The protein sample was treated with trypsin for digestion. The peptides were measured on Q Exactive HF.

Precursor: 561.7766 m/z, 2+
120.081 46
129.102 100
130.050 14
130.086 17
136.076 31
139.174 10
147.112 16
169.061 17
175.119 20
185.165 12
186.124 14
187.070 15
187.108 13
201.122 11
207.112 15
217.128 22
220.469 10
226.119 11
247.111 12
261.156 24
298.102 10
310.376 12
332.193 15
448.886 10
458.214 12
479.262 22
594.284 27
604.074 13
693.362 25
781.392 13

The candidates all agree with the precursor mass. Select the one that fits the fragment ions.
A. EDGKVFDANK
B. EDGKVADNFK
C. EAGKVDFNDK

A - EDGKVFDANK. The number of matched b and y ions is 5 for A, 3 for B and 1 for C.

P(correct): 0.99
Fragment assignments: 120.081 F immonium; 129.102 y1-H2O; 130.086 y1-NH3; 147.112 y1; 261.156 y2; 332.193 y3; 594.284 y5; 693.362 y6